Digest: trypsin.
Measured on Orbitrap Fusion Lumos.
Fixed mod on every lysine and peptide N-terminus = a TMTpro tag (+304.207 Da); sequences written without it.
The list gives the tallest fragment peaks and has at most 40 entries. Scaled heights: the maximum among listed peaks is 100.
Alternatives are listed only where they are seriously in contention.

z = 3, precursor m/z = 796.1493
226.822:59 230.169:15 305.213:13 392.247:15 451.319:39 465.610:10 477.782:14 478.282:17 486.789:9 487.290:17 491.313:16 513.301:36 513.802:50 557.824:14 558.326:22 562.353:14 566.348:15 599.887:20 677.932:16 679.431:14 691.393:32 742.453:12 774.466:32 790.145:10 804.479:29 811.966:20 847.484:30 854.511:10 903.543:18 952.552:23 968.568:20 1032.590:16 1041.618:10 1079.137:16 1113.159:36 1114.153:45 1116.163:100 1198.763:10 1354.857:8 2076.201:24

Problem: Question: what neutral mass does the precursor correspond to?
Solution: Result 2385.426 Da; calc: (m/z − 1.00728) × 3.

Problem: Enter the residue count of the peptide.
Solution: 14 residues long.

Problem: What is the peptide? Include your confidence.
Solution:
#1 SVAELVEGVSKLDK	very high

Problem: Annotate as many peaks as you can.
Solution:
451.319 → y1
691.393 → b4
804.479 → b5
599.887 → y5++
968.568 → b13++
903.543 → b6
677.932 → y7++
1032.590 → b7
491.313 → b2
566.348 → y2
392.247 → b1
679.431 → y3
562.353 → b3
305.213 → cleaved tag
742.453 → y8++
854.511 → b11++
1198.763 → y5
790.145 → p-H2O+++
1354.857 → y7

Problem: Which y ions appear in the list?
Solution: y1, y2, y3, y5, y7 and y8.

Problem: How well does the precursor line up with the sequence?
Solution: The mass error is -1.7 ppm, as the calculated m/z is 796.1506.

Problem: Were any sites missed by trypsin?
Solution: 1 in total, after K11.

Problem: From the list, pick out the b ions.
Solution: b1, b2, b3, b4, b5, b6, b7, b11 and b13.